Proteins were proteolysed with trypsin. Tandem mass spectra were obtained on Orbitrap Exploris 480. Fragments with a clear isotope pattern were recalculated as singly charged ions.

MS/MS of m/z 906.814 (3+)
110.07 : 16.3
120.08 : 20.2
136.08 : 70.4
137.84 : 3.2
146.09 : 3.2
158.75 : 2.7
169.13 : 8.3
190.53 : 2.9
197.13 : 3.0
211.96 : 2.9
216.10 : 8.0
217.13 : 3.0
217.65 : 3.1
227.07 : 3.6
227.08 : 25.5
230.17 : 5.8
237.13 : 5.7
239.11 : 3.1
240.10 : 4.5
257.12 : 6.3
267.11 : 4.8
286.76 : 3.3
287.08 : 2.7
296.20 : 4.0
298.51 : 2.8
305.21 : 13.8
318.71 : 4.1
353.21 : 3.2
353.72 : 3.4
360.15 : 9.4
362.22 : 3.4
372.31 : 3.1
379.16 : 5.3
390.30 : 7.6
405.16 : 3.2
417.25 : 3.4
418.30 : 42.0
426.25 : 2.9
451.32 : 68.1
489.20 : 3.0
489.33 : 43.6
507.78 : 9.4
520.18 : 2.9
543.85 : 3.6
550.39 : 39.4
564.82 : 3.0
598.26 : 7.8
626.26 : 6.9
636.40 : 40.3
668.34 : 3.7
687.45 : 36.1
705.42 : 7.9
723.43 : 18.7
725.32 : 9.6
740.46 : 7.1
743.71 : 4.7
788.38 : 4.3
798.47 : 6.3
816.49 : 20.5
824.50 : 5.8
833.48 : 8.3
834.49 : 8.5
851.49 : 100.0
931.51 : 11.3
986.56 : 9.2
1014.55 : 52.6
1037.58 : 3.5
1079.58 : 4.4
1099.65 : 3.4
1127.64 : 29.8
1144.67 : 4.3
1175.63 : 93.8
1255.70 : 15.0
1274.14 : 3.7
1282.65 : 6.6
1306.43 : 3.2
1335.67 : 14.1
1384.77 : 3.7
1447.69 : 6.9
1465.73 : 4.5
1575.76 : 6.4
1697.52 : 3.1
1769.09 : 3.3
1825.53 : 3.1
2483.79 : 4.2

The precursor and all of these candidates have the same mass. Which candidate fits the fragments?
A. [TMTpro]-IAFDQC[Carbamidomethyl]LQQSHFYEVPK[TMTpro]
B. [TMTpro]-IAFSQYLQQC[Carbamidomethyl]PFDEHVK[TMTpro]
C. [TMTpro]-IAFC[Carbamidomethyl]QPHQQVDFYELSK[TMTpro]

B, sequence [TMTpro]-IAFSQYLQQC[Carbamidomethyl]PFDEHVK[TMTpro].

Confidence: 0.99
Fragment annotation:
451.32 → y1
550.39 → y2
687.45 → y3
816.49 → y4
931.51 → y5
1175.63 → y7
1335.67 → y8
668.34 → y8^2+
418.30 → b1
489.33 → b2
636.40 → b3
723.43 → b4
851.49 → b5
1014.55 → b6
1127.64 → b7
1255.70 → b8
217.65 → y1-NH3^2+
798.47 → y4-H2O
705.42 → b4-H2O
833.48 → b5-H2O
390.30 → a1
986.56 → a6
1099.65 → a7
216.10 → SQ internal
237.13 → HV internal
239.11 → EH-CO internal
257.12 → QQ internal
267.11 → EH internal
360.15 → PFD internal
379.16 → SQY internal
405.16 → C[Carbamidomethyl]PF internal
489.20 → PFDE internal
520.18 → C[Carbamidomethyl]PFD internal
626.26 → PFDEH internal
725.32 → PFDEHV internal
110.07 → immonium H
120.08 → immonium F
136.08 → immonium Y
305.21 → intact tag
834.49 → b5-H2O isotope